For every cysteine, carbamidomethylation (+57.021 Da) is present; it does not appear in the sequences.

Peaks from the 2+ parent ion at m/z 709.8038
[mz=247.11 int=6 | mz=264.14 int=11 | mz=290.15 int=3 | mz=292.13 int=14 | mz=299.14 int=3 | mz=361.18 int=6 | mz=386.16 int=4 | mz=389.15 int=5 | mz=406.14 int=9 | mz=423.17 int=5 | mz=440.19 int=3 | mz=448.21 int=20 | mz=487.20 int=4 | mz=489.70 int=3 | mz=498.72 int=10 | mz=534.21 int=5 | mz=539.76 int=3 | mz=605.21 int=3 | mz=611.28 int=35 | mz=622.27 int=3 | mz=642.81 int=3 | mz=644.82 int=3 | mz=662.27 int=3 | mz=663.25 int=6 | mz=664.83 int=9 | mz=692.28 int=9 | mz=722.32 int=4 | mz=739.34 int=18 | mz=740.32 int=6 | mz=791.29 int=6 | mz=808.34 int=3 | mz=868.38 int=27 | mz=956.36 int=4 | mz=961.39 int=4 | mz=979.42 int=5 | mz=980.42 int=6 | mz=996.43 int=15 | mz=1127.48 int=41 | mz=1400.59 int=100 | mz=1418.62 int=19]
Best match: QYMQEQYSADR (prob. 0.99)
Modifications: none | Elemental formula: C59H87N17O22S | Calculated monoisotopic mass: 1417.5932 Da | Bonds covered: 8 of 10 | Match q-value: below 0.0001 | Source protein: Processing protease (BruAb1_0505, Q57EN8) | Residues: 174-184 | Residues the ladder does not order: Q1-Y2, D10-R11
Matched peaks: 264.14 is a2 | 290.15 is y2 | 292.13 is b2 | 361.18 is y3 | 389.15 is int MQE | 406.14 is b3-NH3 | 423.17 is b3 | 448.21 is y4 | 498.72 is y8++ | 534.21 is b4-NH3 | 611.28 is y5 | 663.25 is b5-NH3 | 722.32 is y6-NH3 | 739.34 is y6 | 791.29 is b6-NH3 | 808.34 is b6 | 868.38 is y7 | 979.42 is y8-NH3 | 980.42 is y8-NH3 13C | 996.43 is y8 | 1127.48 is y9

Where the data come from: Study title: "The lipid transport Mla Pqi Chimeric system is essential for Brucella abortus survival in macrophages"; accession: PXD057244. The sample was obtained from Brucella abortus. Peptides were generated by digestion with trypsin. MS used: timsTOF Pro.